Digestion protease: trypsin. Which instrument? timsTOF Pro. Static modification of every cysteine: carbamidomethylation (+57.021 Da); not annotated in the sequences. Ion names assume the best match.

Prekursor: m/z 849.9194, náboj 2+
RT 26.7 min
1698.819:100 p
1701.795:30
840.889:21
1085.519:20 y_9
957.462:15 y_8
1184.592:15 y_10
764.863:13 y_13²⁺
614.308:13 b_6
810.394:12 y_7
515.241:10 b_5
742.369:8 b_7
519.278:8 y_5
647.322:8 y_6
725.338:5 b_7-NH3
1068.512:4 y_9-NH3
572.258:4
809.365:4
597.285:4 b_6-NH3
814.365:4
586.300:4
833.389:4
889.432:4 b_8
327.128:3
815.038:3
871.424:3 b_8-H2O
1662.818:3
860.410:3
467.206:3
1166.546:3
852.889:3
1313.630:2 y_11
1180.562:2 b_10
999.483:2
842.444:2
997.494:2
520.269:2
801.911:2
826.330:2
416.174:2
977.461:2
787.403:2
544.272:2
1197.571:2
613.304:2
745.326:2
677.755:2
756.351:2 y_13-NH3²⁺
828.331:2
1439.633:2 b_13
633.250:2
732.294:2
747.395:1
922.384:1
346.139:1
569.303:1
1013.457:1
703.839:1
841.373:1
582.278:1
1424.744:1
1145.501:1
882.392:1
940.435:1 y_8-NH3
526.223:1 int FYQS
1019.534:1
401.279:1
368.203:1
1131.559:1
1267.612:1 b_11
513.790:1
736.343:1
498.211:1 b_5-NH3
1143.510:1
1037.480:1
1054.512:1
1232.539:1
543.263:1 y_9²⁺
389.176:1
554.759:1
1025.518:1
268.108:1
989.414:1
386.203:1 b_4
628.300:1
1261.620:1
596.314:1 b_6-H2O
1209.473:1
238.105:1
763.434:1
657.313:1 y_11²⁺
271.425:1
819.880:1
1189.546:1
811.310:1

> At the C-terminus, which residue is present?
Residue: lysine (K).

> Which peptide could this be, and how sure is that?
AVTNEVQFYQSGDLK 0.99